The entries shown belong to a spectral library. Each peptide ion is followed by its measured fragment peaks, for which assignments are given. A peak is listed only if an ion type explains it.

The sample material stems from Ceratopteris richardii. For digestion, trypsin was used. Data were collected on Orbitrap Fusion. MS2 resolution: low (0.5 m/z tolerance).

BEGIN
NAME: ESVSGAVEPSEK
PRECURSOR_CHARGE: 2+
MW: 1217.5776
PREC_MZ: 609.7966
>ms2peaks
"371.14","0.13" (y7-H2O 2+)
"385.07","0.16" (b4-H2O)
"442.17","0.22" (b5-H2O or y4-H2O)
"452.17","0.23" (y9 2+)
"460.18","0.75" (y4 or b5)
"501.83","0.30" (y10 2+)
"589.24","1.00" (y5)
"590.35","0.48" (y5 iso1)
"600.68","0.73" (precursor-H2O 2+)
"688.24","0.61" (y6)
"759.37","0.38" (y7 or b8)
"816.52","0.55" (y8)
"817.40","0.19" (y8 iso1)
"903.43","0.53" (y9)
"904.34","0.19" (y9 iso1)
END
Chance of being right: 99%

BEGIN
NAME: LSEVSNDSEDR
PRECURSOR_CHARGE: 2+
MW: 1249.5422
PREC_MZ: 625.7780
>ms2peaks
"330.15","0.13" (b3)
"419.08","0.15" (y3)
"506.16","0.13" (y4)
"525.93","0.33" (y9 2+)
"616.92","1.00" (precursor-H2O 2+)
"621.16","0.18" (y5)
"735.49","0.26" (y6)
"822.45","0.84" (y7)
"823.54","0.14" (y7 iso1)
"921.32","0.42" (y8)
"1050.79","0.33" (y9)
"1076.52","0.21" (b10)
END
Chance of being right: 99%

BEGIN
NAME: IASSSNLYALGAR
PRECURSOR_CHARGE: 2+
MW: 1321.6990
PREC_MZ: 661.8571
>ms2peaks
"271.99","0.14" (b3)
"303.09","0.18" (y3)
"416.10","0.16" (y4)
"487.23","0.24" (y5)
"488.16","0.08" (y5 iso1)
"569.83","0.28" (y11 2+)
"650.12","0.58" (y6)
"651.12","0.18" (y6 iso1)
"652.87","1.00" (precursor-H2O 2+)
"673.22","0.10" (b7)
"763.20","0.15" (y7)
"764.11","0.08" (y7 iso1)
"836.19","0.12" (b8)
"877.21","0.15" (y8)
"907.17","0.10" (b9)
"964.29","0.12" (y9)
"965.24","0.07" (y9 iso1)
"1020.32","0.15" (b10)
"1021.27","0.08" (b10 iso1)
"1051.40","0.12" (y10)
"1138.35","0.32" (y11)
"1139.29","0.24" (y11 iso1)
END
Chance of being right: 99%